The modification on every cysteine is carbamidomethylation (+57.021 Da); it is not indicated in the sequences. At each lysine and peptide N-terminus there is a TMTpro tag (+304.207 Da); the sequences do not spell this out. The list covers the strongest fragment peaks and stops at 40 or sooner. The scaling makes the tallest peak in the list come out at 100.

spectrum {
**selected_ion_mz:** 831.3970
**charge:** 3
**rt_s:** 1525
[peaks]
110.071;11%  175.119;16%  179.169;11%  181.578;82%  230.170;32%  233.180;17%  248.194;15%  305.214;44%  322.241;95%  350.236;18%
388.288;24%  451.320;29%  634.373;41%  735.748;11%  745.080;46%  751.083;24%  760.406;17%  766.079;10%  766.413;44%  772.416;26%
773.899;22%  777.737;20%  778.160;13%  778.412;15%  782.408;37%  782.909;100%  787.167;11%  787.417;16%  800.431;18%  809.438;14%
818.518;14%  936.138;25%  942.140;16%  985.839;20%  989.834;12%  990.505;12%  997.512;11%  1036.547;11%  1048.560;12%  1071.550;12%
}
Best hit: ITDHRHM[Oxidation]S[Phospho]ES[Phospho]PNRK
Match confidence: 0.60
Observed mass: 2491.169 Da
Annotation:
imm(H): 110.07
intact tag: 305.21
y1: 451.32
b3: 634.37
y4: 818.52

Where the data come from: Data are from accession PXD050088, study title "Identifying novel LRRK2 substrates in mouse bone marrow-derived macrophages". Source organism: Mus musculus. The sample: material: bone marrow-derived macrophages. For digestion, trypsin was used. Acquisition: HCD on Orbitrap Eclipse.